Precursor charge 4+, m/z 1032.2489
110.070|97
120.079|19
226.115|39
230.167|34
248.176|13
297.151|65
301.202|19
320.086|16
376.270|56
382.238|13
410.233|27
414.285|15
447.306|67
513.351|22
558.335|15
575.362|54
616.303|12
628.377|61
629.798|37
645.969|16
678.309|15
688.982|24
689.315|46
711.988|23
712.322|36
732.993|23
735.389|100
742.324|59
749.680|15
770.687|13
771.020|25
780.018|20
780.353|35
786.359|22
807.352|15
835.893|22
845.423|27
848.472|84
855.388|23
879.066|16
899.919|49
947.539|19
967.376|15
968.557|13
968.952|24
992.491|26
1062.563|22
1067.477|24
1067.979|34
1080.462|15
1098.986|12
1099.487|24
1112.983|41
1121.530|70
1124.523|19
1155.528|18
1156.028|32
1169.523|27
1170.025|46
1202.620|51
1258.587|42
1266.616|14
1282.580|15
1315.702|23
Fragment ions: 376.270 y1 | 447.306 y2 | 575.362 y3 | 735.389 y4 | 848.472 y5 | 947.539 y6 | 1062.563 y7 | 1266.616 y9 | 301.202 b1 | 414.285 b2 | 513.351 b3 | 628.377 b4 | 845.423 b6 | 992.491 b7 | 1121.530 b8 | 1258.587 b9 | 629.798 b9^2 | 786.359 b12^2 | 835.893 b13^2 | 899.919 b14^2 | 645.969 b15^3 | 688.982 b16^3 | 1112.983 b17^2 | 742.324 b17^3 | 1169.523 b18^2 | 780.018 b18^3 | 558.335 y3-17 | 1202.620 y9-64 | 1315.702 y10-64 | 226.115 internal PQ | 297.151 internal PQA | 320.086 internal GM[Oxidation]D | 410.233 internal IPQA | 678.309 internal PSEVQH | 110.070 imm. H | 120.079 imm. F | 230.167 intact tag | 689.315 b16^3 iso1 | 780.353 b18^3 iso1 | 1170.025 b18^2 iso1
Shortlist:
#1 [TMT6plex]-AIVDC[Carbamidomethyl]GFEHPSEVQHEC[Carbamidomethyl]IPQAILGM[Oxidation]DVLC[Carbamidomethyl]QAK[TMT6plex], 99%
Modified residues: a TMT 6/10/11-plex tag on the N-terminus, carbamidomethylation on C5, carbamidomethylation on C17, oxidation on M25, carbamidomethylation on C29 and a TMT 6/10/11-plex tag on K32
Monoisotopic mass: 4125.0198 Da
Intensity explained: 77%
Backbone bonds with an ion: 23 of 31
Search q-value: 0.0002

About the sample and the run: The sample was prepared from Mus musculus. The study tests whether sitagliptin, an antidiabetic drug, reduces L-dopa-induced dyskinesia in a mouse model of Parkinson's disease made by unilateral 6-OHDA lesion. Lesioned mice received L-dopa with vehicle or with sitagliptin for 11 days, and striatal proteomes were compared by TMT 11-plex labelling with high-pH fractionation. Recorded for this sample: run type: fraction series; material: striatum; mixed conditions: vehicle + L-dopa and sitagliptin + L-dopa; fraction: fraction 09. The proteins had been digested by trypsin. Run on Orbitrap Exploris 240, fragmented with HCD.